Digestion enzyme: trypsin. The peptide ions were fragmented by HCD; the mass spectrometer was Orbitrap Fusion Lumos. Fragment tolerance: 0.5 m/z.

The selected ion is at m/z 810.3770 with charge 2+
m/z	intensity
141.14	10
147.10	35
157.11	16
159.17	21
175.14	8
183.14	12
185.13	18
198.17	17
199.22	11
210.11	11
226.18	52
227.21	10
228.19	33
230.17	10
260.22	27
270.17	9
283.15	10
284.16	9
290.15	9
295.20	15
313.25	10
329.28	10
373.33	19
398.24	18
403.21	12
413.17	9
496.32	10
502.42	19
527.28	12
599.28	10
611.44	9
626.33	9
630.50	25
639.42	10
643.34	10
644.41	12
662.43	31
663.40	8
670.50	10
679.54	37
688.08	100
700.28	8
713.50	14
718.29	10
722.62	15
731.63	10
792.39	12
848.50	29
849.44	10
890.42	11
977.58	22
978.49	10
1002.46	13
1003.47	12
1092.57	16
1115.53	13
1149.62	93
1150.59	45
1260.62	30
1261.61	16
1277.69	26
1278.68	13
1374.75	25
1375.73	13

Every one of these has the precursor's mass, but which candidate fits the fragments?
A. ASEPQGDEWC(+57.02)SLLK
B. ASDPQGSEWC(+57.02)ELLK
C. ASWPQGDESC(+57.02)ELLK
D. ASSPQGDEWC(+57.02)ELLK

D. Matches (b and y ions) = 5 for A, 10 for B, 7 for C and 16 for D.

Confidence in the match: almost certain, 99%
Fragment ions: y1 = 147.10, y2 = 260.22, y3 = 373.33, y4 = 502.42, y5 = 662.43, y6 = 848.50, y7 = 977.58, y8 = 1092.57, y9 = 1149.62, y10 = 1277.69, y10(2+) = 639.42, y11 = 1374.75, y11(2+) = 688.08, y12(2+) = 731.63, b7 = 643.34, y5-18 = 644.41, y10-17 = 1260.62, b2-18 = 141.14, b3-18 = 228.19, b7-17 = 626.33, y5 M+1 = 663.40, y6 M+1 = 849.44, y7 M+1 = 978.49, y9 M+1 = 1150.59, y10-17 M+1 = 1261.61, y10 M+1 = 1278.68, y11 M+1 = 1375.73